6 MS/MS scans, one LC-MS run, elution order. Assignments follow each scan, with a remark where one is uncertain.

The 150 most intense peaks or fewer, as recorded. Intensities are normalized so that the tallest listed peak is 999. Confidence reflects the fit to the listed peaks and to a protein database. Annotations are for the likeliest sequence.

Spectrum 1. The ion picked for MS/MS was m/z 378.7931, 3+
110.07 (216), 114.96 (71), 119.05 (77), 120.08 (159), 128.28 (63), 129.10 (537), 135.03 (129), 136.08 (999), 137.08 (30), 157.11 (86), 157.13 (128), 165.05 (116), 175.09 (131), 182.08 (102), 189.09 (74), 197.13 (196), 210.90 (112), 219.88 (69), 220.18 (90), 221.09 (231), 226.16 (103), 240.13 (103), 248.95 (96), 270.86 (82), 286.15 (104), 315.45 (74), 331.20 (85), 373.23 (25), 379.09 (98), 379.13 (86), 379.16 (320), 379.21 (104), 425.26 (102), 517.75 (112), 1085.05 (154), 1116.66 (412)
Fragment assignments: nothing assigned
Possible identities: not identified

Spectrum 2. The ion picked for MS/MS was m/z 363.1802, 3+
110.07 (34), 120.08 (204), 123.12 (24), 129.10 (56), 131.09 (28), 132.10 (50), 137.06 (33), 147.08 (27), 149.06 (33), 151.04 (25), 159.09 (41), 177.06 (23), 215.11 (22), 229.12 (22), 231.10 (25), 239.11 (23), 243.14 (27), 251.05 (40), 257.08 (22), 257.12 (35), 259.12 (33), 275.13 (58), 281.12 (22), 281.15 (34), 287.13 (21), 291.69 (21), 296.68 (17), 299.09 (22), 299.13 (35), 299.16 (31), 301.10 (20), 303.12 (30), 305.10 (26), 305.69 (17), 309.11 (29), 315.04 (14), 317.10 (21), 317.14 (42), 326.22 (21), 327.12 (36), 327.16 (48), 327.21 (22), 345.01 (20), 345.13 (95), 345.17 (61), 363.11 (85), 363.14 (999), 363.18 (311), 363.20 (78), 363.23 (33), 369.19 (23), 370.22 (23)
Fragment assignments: nothing assigned
Possible identities: none found

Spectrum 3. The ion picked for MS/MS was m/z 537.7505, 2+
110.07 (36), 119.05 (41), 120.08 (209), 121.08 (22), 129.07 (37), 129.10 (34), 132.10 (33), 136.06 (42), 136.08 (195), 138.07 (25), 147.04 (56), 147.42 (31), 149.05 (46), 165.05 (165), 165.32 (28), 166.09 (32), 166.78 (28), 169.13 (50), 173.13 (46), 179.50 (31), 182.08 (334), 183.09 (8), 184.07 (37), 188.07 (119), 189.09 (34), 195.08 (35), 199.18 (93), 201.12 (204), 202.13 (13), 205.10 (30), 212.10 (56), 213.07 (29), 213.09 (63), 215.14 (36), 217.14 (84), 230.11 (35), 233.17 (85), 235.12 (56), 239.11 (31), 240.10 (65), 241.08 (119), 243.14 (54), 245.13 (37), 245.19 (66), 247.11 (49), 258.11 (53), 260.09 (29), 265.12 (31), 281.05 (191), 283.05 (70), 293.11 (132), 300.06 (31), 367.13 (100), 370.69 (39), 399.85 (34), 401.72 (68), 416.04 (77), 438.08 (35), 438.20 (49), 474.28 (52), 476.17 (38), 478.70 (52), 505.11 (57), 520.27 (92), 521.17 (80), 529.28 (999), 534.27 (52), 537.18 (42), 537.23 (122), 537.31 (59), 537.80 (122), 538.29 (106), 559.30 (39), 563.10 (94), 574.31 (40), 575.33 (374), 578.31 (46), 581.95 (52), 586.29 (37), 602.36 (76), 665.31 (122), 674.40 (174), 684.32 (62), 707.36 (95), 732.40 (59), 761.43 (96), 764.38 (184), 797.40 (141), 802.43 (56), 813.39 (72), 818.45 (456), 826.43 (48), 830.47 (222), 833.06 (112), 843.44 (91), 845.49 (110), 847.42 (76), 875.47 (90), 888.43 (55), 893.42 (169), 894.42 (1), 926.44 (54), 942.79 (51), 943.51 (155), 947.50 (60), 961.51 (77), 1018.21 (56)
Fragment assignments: 182.08 -> y1 | 888.43 -> y7 | 534.27 -> b5 | 665.31 -> b6 | 764.38 -> b7 | 893.42 -> b8 | 293.11 -> y2-H2O | 110.07 -> imm H | 136.08 -> imm Y | 183.09 -> y1 isotope | 894.42 -> b8 isotope
Possible identities:
* GEPHLMVEY, strong, 85%
Mass error: +1.2 ppm
Looks chimeric with: QEGSVTRLW [z=2] - 205.10 -> y1 | 258.11 -> b2 | 474.28 -> y3 | 575.33 -> y4 | 674.40 -> y5 | 761.43 -> y6 | 818.45 -> y7 | 947.50 -> y8

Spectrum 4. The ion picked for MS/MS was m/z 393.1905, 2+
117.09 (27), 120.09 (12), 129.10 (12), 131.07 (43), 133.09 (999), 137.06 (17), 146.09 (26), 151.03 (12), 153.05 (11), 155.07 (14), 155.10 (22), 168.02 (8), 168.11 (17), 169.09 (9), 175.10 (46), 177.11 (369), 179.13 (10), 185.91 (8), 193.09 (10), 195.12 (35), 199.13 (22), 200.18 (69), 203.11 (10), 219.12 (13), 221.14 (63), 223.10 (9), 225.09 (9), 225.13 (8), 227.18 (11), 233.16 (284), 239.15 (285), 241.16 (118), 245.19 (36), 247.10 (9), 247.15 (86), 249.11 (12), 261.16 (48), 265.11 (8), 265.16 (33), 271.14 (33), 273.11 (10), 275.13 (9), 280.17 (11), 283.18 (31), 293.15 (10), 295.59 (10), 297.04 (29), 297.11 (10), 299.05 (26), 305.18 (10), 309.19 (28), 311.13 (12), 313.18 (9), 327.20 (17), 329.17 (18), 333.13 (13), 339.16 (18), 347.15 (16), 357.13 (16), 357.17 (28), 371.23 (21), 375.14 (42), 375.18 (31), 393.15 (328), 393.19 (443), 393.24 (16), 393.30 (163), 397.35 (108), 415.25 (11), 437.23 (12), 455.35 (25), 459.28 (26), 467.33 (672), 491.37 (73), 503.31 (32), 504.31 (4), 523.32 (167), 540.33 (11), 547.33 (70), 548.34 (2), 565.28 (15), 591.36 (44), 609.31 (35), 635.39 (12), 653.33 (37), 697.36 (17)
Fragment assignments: nothing assigned
Possible identities: not identified

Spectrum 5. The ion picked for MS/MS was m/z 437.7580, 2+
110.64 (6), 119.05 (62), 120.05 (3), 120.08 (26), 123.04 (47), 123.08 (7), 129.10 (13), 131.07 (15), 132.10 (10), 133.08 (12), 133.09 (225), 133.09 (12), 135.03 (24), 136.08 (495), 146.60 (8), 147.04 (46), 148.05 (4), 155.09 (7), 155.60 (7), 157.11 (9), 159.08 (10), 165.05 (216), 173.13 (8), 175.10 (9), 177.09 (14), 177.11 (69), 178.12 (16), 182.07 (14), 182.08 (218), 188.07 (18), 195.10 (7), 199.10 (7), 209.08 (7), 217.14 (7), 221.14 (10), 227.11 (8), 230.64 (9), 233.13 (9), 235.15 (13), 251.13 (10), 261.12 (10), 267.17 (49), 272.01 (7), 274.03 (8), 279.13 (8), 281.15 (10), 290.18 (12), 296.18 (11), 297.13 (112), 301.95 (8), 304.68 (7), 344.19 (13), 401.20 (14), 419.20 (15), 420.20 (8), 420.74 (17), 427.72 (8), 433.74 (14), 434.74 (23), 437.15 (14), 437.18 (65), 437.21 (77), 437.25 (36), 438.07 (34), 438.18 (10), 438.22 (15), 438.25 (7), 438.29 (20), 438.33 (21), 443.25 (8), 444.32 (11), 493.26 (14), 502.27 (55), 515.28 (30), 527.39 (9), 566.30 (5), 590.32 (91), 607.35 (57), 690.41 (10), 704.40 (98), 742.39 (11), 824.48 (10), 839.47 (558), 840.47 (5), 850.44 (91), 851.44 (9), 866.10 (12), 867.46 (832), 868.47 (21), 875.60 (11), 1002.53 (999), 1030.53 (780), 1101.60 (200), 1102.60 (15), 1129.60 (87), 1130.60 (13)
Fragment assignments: nothing assigned
Possible identities: unknown

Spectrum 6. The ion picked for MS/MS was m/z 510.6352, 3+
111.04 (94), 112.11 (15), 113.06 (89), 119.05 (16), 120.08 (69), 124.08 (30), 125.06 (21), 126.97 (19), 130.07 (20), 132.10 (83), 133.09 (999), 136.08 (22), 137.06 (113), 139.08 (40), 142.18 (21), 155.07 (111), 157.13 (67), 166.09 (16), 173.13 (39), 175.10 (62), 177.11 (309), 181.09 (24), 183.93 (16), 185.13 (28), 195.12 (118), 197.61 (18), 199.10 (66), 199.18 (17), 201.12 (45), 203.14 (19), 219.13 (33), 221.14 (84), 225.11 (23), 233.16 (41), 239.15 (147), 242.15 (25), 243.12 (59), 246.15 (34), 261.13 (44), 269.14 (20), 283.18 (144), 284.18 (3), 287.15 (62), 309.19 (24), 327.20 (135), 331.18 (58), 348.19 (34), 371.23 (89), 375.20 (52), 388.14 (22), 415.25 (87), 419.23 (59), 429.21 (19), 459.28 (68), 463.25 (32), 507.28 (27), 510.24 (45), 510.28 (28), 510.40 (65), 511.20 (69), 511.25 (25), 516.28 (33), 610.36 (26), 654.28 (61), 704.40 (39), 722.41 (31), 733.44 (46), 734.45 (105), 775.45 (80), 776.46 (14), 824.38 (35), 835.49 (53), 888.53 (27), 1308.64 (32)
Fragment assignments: nothing assigned
Possible identities: none found

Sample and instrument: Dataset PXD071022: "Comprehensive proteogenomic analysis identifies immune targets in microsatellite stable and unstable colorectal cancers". Origin (species): Homo sapiens. Experimental condition: material: primary tumor tissue (colon); clinical group: colorectal signet ring cell carcinoma; extract: HLA class I peptides (W6/32 immunoprecipitation). No protease was used to prepare these peptides. Analysis was carried out on Orbitrap Ascend.